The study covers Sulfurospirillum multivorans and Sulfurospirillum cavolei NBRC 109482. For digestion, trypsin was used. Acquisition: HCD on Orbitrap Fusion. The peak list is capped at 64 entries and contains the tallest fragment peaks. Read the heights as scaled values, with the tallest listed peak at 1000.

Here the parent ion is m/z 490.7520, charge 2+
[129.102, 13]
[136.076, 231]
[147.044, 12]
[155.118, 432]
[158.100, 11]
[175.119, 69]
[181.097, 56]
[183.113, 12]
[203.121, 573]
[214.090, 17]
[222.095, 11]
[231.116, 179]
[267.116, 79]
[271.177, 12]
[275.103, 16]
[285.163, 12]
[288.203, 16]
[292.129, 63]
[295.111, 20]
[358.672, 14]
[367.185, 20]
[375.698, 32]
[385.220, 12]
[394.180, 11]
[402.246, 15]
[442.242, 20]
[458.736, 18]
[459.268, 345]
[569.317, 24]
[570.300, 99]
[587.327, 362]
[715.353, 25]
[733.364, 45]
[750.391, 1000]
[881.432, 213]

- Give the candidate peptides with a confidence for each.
  VMYQGNLR
Confidence in the match: 0.99

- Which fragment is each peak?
  - 750.391: y_6
- 203.121: a_2
- 587.327: y_5
- 459.268: y_4
- 136.076: imm(Y)
- 881.432: y_7
- 231.116: b_2
- 570.300: y_5-NH3
- 267.116: int. MY-CO
- 175.119: y_1
- 292.129: int. YQ
- 733.364: y_6-NH3
- 375.698: y_6(2+)
- 442.242: y_4-NH3
- 367.185: y_6-NH3(2+)
- 295.111: int. MY
- 288.203: y_2
- 402.246: y_3
- 385.220: y_3-NH3
- 271.177: y_2-NH3
- 394.180: b_3

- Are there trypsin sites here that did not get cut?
  Count: 0.

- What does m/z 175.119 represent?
  The annotation at m/z 175.119 is y_1, which stands for the last residue (R), charge 1+.

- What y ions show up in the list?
  y1, y2, y3, y4, y5, y6 and y7.